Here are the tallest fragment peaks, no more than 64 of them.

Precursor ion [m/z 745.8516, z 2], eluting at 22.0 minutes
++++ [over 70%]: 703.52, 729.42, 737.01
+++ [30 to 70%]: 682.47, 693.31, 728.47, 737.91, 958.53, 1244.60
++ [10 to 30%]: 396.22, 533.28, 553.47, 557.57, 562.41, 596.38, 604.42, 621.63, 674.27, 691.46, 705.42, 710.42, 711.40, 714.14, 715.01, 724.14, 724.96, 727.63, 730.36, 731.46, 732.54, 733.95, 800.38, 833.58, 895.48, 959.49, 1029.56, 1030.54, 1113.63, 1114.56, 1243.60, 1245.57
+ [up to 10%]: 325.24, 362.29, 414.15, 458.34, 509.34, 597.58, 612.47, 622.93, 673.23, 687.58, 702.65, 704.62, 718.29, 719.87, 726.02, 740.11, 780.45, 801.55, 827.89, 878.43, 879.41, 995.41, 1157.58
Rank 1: M[+15.9949]VSQAGTGFSFNTK, very high, 99%
Modifications: oxidation on M1
Chemical formula: C64H99N17O22S
Mass error: +1.0 ppm
Bonds covered: 9 of 13
Residues whose order the peaks leave open: M1-V2, G6-T7, G8-F9, T13-K14
What each peak is:
- 737.01: parent-H2O++
- 958.53: y_9
- 1244.60: y_12
- 800.38: y_7
- 533.28: b_5
- 959.49: y_9 13C
- 1029.56: y_10
- 1245.57: y_12 13C
- 596.38: y_5
- 691.46: b_7
- 895.48: b_9
- 1243.60: b_12
- 674.27: b_7-NH3
- 673.23: b_7-H2O
- 1157.58: y_11
- 622.93: y_12++
- 801.55: y_7 13C
- 878.43: b_9-NH3
- 362.29: y_3
- 509.34: y_4

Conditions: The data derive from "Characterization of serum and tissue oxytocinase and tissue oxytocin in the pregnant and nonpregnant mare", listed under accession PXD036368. The sample was obtained from Equus caballus. Cleavage enzyme: trypsin. The instrument was Orbitrap Fusion. Fragment m/z values are accurate only to about 0.5.